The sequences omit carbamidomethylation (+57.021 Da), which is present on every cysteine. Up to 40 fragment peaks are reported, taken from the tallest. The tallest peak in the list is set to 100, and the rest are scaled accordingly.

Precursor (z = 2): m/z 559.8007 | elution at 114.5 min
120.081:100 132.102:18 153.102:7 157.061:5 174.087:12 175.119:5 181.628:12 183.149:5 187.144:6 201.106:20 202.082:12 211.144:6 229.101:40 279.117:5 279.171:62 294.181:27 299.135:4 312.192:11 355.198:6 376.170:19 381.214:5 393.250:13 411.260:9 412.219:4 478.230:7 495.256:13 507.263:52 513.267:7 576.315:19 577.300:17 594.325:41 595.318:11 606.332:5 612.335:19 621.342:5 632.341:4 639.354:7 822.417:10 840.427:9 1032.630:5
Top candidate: NSPLTVPMFL (99%)
Molecular formula: C52H83N11O14S | Theoretical neutral mass: 1117.5842 Da | Precursor error: +2.4 ppm | Share of listed intensity explained: 80% | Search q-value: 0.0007 | Precursor neutral mass: 1117.587 Da
Ion assignments:
132.102: y1
279.171: y2
507.263: y4
606.332: y5
202.082: b2
299.135: b3
412.219: b4
513.267: b5
612.335: b6
840.427: b8
495.256: b5-H2O
594.325: b6-H2O
822.417: b8-H2O
174.087: a2
183.149: PL-CO internal
201.106: PM-CO internal
211.144: PL internal
229.101: PM internal
279.117: MF internal
294.181: PLT-H2O internal
312.192: PLT internal
376.170: PMF internal
411.260: PLTV internal
639.354: PLTVPM internal
120.081: imm F

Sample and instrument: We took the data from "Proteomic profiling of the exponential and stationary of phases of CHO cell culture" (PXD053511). The sample originates from Cricetulus griseus. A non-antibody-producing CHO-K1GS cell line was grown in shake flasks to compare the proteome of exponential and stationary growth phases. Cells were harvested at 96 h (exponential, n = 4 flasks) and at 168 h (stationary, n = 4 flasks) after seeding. Cells treated briefly with cycloheximide, pelleted, RIPA lysis with sonication, semi-automated SP3 tryptic digestion; nano-LC C18 (50 cm PepMap) 140 min gradient, Orbitrap Eclipse positive-mode DDA with HCD, Orbitrap MS2. Sample details: strain: CHO-K1GS (non-antibody producing); material: cell pellet; medium: CD FortiCHO with 4 mM L-glutamine; treatment: cycloheximide before harvest; dose: 100 µg/ml for 5 min; time: 96 h (exponential phase). Protein digestion was performed with trypsin. Fragmentation: HCD; instrument: Orbitrap Eclipse.